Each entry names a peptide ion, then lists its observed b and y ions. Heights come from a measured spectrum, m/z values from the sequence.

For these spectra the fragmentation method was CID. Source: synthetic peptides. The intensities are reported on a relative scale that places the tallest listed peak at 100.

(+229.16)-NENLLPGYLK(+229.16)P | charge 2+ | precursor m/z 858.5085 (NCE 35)
800.977 (100) <b(10)++> / 813.467 (61) <b(5)> / 903.550 (51) <y(6)> / 700.383 (27) <b(4)> / 473.256 (11) <b(2)> / 587.299 (9) <b(3)>
1243.688 (9) <b(9)> / 1016.634 (7) <y(7)> / 749.476 (5) <y(4)> / 806.497 (4) <y(5)> / 1130.604 (4) <b(8)> / 586.413 (3) <y(3)>
1129.718 (3) <y(8)> / 1372.804 (3) <y(10)> / 344.213 (2) <b(1)> / 686.906 (2) <y(10)++> / 967.541 (2) <b(7)> / 910.520 (1) <b(6)>

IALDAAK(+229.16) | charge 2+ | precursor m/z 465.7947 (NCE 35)
447.313 (100) <y(2)> / 376.276 (96) <y(1)> / 633.377 (55) <y(4)> / 373.734 (53) <y(5)++> / 518.350 (46) <y(3)> / 555.314 (37) <b(6)>
413.239 (32) <b(4)> / 484.277 (32) <b(5)> / 746.461 (22) <y(5)> / 185.128 (19) <b(2)> / 298.213 (13) <b(3)> / 409.253 (6) <y(6)++>
817.498 (2) <y(6)> / 317.192 (1) <y(4)++>

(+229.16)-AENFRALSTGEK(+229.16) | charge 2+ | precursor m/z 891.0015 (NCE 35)
376.276 (100) <y(1)> / 1405.727 (91) <b(11)> / 676.380 (88) <y(10)++> / 934.541 (75) <y(7)> / 750.419 (69) <y(5)> / 847.462 (59) <b(5)>
663.387 (50) <y(4)> / 863.504 (48) <y(6)> / 703.367 (44) <b(11)++> / 562.340 (42) <y(3)> / 1031.583 (33) <b(7)> / 430.250 (30) <b(2)>
544.293 (28) <b(3)> / 1237.710 (20) <y(9)> / 1351.753 (20) <y(10)> / 691.361 (17) <b(4)> / 1090.642 (16) <y(8)> / 1118.616 (16) <b(8)>
918.500 (14) <b(6)> / 301.207 (12) <b(1)> / 619.359 (12) <y(9)++> / 1219.663 (12) <b(9)> / 505.318 (11) <y(2)> / 545.825 (11) <y(8)++>
1276.685 (11) <b(10)> / 1480.796 (11) <y(11)> / 516.295 (9) <b(7)++> / 638.846 (6) <b(10)++> / 740.901 (6) <y(11)++> / 610.335 (5) <b(9)++>
559.811 (2) <b(8)++>

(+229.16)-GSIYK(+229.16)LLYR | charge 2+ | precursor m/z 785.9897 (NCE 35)
698.934 (100) <b(8)++> / 617.402 (68) <b(7)++> / 560.860 (23) <b(6)++> / 504.318 (19) <b(5)++> / 487.308 (15) <b(3)> / 564.350 (14) <y(4)>
374.224 (12) <b(2)> / 451.266 (11) <y(3)> / 650.371 (11) <b(4)> / 338.182 (9) <y(2)> / 542.839 (8) <y(6)++> / 642.898 (8) <y(8)++>
287.192 (6) <b(1)> / 599.381 (5) <y(7)++> / 461.308 (3) <y(5)++>

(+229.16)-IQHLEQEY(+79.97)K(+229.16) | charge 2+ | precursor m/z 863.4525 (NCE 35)
721.456 (100) <b(4)> / 850.498 (82) <b(5)> / 608.372 (80) <b(3)> / 1255.592 (79) <y(7)> / 471.313 (77) <b(2)> / 1118.533 (75) <y(6)>
619.305 (73) <y(2)> / 1107.600 (66) <b(7)> / 343.254 (51) <b(1)> / 978.557 (44) <b(6)> / 376.276 (41) <y(1)> / 1350.629 (24) <b(8)>
1005.449 (15) <y(5)> / 748.348 (11) <y(3)> / 559.770 (10) <y(6)++> / 489.782 (4) <b(6)++> / 628.300 (4) <y(7)++> / 692.329 (4) <y(8)++>
361.232 (3) <b(4)++> / 503.228 (3) <y(5)++> / 876.407 (3) <y(4)> / 675.818 (2) <b(8)++> / 1383.651 (2) <y(8)> / 425.753 (1) <b(5)++>
554.303 (1) <b(7)++>

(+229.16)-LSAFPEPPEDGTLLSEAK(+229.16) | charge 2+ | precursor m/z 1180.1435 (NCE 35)
1485.800 (100) <y(12)> / 1711.895 (94) <y(14)> / 874.487 (82) <b(6)> / 648.392 (77) <b(4)> / 1047.625 (76) <y(8)> / 1312.662 (40) <b(10)>
501.323 (37) <b(3)> / 743.404 (19) <y(12)++> / 430.286 (17) <b(2)> / 1162.652 (13) <y(9)> / 663.387 (12) <y(4)> / 447.313 (10) <y(2)>
1696.900 (10) <b(14)> / 1388.747 (9) <y(11)> / 1858.964 (8) <y(15)> / 776.472 (6) <y(5)> / 856.451 (6) <y(14)++> / 929.985 (6) <y(15)++>
1614.842 (6) <y(13)> / 1984.011 (6) <b(17)> / 1197.635 (5) <b(9)> / 1912.974 (5) <b(16)> / 889.556 (4) <y(6)> / 1583.815 (4) <b(13)>
343.254 (3) <b(1)> / 376.276 (3) <y(1)> / 576.355 (3) <y(3)> / 745.445 (3) <b(5)> / 990.603 (3) <y(7)> / 1291.694 (3) <y(10)>
1930.001 (3) <y(16)> / 971.540 (2) <b(7)> / 1783.932 (1) <b(15)>